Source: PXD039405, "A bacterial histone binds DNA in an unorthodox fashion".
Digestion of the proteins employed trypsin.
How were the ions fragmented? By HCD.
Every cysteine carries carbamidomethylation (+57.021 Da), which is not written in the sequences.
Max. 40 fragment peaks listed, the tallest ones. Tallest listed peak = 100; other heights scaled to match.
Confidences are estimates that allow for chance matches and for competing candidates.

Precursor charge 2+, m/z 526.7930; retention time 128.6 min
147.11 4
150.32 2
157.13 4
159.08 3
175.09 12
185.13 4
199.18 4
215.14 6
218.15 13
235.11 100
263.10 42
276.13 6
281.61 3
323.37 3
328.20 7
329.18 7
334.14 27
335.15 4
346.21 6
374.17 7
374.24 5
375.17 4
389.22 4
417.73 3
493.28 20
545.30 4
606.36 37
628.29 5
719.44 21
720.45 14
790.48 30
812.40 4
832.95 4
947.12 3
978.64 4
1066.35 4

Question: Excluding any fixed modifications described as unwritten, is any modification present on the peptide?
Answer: Modifications to report: none.

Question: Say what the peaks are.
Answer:
147.11,y1
157.13,AL-CO internal
185.13,AL internal
218.15,y2
235.11,a2
263.10,b2
276.13,FQ internal
328.20,y3-H2O
329.18,y3-NH3
334.14,b3
346.21,y3
374.24,LLF internal
389.22,LFQ internal
493.28,y4
606.36,y5
719.44,y6
790.48,y7

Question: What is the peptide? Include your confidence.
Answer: DFALLFQAK, secure, 99%

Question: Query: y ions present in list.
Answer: y1, y2, y3, y4, y5, y6 and y7.